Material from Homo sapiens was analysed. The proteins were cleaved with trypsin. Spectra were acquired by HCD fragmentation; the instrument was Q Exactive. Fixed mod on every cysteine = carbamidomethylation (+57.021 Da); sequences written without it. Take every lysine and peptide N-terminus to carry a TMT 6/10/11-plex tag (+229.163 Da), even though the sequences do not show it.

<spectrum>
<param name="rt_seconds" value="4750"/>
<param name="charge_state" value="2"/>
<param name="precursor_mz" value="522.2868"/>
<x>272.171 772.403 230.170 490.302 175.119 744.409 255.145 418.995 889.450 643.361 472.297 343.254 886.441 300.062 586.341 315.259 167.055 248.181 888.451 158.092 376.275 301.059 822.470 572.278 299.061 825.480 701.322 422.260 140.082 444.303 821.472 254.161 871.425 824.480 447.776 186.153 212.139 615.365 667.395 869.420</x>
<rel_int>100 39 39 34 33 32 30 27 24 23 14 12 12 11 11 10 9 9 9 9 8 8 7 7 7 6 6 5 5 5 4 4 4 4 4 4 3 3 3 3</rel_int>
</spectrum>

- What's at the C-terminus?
  Arginine (R)

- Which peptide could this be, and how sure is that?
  {"LENGEPR": 0.99}

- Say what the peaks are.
  158.092 = y1-NH3; 175.119 = y1; 230.170 = intact tag; 254.161 = y2-H2O; 255.145 = y2-NH3; 272.171 = y2; 315.259 = a1; 343.254 = b1; 444.303 = a2; 472.297 = b2; 572.278 = y5; 586.341 = b3; 615.365 = a4; 643.361 = b4; 701.322 = y6; 744.409 = a5; 772.403 = b5

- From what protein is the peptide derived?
  Receptor-type tyrosine-protein phosphatase F (PTPRF, P10586), residues 751 to 757.

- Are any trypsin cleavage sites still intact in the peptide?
  No site was missed.

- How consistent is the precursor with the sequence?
  Calculated m/z: 522.2878; error: -1.9 ppm.

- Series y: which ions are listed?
  y1, y2, y5 and y6.